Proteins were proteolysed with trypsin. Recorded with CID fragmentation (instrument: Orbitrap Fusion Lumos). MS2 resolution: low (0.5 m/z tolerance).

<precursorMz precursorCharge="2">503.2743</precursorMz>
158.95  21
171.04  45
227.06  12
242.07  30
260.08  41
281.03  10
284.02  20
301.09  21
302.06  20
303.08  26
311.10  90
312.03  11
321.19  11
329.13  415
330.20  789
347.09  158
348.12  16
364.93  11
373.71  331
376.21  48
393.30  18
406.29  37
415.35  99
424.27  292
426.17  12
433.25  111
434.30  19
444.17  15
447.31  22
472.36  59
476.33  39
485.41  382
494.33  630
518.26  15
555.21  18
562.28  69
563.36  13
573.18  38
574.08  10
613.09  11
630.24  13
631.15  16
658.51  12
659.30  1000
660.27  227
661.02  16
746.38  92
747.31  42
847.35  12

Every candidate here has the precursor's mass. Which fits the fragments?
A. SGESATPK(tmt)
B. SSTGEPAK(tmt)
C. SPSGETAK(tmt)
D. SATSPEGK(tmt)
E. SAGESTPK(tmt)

Candidate D: SATSPEGK(tmt).

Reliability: very strong, 99%
Annotation: 158.95 [b2], 242.07 [b3-H2O], 260.08 [b3], 329.13 [b4-H2O], 330.20 [y4++], 347.09 [b4], 373.71 [y5++], 376.21 [y1], 415.35 [y6-H2O++ or y2-H2O], 424.27 [y6++], 433.25 [y2], 434.30 [y2 isotope], 444.17 [b5], 494.33 [precursor-H2O++], 562.28 [y3], 563.36 [y3 isotope], 573.18 [b6], 574.08 [b6 isotope], 630.24 [b7], 659.30 [y4], 660.27 [y4 isotope], 746.38 [y5], 747.31 [y5 isotope]